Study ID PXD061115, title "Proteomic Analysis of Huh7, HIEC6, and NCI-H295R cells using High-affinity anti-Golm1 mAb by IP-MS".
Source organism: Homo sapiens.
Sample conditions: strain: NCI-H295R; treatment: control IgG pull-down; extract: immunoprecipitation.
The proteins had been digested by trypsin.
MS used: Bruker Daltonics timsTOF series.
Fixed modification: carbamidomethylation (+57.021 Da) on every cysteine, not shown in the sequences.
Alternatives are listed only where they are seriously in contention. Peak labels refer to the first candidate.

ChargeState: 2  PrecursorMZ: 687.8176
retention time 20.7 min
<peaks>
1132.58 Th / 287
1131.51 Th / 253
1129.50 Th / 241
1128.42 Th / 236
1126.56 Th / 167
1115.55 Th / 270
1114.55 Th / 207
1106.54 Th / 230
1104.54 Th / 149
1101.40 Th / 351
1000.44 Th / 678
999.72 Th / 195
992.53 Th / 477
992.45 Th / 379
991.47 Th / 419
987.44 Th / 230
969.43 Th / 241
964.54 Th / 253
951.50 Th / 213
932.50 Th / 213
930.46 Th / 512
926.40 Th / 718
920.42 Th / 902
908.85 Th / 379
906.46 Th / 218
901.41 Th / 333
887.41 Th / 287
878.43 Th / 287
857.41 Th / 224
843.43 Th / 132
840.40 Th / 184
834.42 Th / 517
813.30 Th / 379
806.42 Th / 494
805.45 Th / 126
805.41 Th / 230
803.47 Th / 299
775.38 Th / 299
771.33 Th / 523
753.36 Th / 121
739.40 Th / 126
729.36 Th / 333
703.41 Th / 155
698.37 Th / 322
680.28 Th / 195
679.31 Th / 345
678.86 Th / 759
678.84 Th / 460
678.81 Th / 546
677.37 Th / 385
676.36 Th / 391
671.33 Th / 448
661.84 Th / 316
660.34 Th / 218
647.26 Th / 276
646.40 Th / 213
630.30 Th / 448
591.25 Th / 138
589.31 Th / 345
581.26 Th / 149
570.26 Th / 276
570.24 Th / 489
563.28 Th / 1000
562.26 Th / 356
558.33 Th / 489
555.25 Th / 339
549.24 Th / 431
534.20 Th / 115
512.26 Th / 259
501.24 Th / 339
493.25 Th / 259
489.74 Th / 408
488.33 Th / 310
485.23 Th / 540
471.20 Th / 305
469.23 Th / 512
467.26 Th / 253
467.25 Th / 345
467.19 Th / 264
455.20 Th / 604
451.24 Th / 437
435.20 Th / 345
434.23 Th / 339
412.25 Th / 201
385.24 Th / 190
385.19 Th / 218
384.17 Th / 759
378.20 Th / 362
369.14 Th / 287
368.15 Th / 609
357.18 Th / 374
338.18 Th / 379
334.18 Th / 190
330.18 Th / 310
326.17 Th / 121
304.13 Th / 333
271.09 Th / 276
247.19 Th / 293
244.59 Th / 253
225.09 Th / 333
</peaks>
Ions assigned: 271.09 (b2); 330.18 (y7-NH3(2+)); 378.20 (y4); 384.17 (b3); 563.28 (y6); 570.24 (b5); 676.36 (y7); 678.81 (prec-H2O(2+)); 679.31 (prec-NH3(2+)); 805.41 (y8); 920.42 (y9); 991.47 (y10); 1104.54 (y11)
Match: [Delta:H(2)C(2)]-DELADEIANSSGK
P(correct): 85%
Calculated monoisotopic mass: 1373.6311 Da
Precursor mass error: -7.6 ppm
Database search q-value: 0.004
Order not fixed by the main ion series: D1-E2, A8-N9, S10-K13